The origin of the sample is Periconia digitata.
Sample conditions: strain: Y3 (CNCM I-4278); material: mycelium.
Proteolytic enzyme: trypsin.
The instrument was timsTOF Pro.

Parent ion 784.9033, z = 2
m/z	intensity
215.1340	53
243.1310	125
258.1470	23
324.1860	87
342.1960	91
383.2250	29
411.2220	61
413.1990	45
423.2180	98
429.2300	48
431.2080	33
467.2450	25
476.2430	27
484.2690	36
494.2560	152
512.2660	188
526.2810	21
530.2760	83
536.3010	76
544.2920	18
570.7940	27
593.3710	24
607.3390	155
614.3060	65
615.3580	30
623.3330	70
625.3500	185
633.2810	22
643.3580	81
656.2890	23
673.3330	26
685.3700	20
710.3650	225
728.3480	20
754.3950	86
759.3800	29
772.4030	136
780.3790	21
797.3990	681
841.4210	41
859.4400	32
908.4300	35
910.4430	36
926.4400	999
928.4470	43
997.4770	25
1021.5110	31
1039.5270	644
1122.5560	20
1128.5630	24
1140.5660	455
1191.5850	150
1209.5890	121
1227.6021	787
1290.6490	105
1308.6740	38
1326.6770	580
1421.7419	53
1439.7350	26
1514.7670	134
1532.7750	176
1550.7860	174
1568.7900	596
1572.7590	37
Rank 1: ELVSTLESSSLFEK (0.99)
Elemental formula: C69H113N15O26
Precursor mass error: -3.9 ppm
Explained intensity: 82%
Bonds covered: 11 of 13
Protein: Glutamate dehydrogenase (PDIGIT_LOCUS11818, A0A9W4UM32)
Position in protein: 15-28
Protein's organism: Periconia digitata
Measured neutral mass: 1567.792 Da
Ions assigned: 423.2180 is y3, 536.3010 is y4, 623.3330 is y5, 710.3650 is y6, 797.3990 is y7, 926.4400 is y8, 1039.5270 is y9, 1140.5660 is y10, 570.7940 is y10 2+, 1227.6021 is y11, 614.3060 is y11 2+, 1326.6770 is y12, 1439.7350 is y13, 243.1310 is b2, 342.1960 is b3, 429.2300 is b4, 530.2760 is b5, 643.3580 is b6, 772.4030 is b7, 859.4400 is b8, 258.1470 is y2-H2O, 780.3790 is y7-NH3, 908.4300 is y8-H2O, 1021.5110 is y9-H2O, 1122.5560 is y10-H2O, 1209.5890 is y11-H2O, 1308.6740 is y12-H2O, 1421.7419 is y13-H2O, 324.1860 is b3-H2O, 411.2220 is b4-H2O, 512.2660 is b5-H2O, 625.3500 is b6-H2O, 754.3950 is b7-H2O, 841.4210 is b8-H2O, 928.4470 is b9-H2O, 1128.5630 is b11-H2O, 215.1340 is a2, 1568.7900 is parent, 431.2080 is internal STLE